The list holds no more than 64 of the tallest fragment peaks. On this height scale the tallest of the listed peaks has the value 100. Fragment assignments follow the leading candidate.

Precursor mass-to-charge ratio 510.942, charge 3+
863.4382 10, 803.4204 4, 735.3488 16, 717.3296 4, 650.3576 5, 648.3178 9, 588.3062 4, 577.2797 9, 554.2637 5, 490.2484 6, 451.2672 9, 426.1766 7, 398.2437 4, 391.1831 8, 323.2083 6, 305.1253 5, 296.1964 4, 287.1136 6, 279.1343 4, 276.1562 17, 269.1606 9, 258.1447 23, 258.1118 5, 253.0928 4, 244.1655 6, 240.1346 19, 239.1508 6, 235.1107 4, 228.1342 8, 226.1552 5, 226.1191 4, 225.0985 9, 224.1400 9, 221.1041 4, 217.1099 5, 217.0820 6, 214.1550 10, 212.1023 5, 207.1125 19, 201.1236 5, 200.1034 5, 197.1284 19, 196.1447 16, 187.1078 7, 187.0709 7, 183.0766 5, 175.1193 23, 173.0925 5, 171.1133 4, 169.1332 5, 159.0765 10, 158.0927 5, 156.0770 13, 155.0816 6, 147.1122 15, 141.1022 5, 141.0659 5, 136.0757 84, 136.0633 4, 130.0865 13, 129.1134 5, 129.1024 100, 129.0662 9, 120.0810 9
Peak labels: 147.1122 = y1, 276.1562 = y2, 391.1831 = y3, 490.2484 = y4, 577.2797 = y5, 648.3178 = y6, 735.3488 = y7, 863.4382 = y8, 129.1024 = y1-H2O, 130.0865 = y1-NH3, 258.1447 = y2-H2O, 224.1400 = b2-H2O, 323.2083 = b3-H2O, 451.2672 = b4-H2O, 650.3576 = b6-H2O, 214.1550 = a2
Interpretation: QLVQAQKSASVDEK, probability 99%
PTMs: none
Explained intensity: 38%
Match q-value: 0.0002
From protein: 60S ribosomal protein L16 (ALT_8515, A0AAN4TEU9)
Neutral mass: 1529.804 Da

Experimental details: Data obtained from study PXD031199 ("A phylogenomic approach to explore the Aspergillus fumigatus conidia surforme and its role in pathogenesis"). Sample conditions: material: conidial surface peptides (trypsin shaving); medium: potato dextrose agar. The protein sample was treated with trypsin for digestion. Data acquired on Q Exactive HF.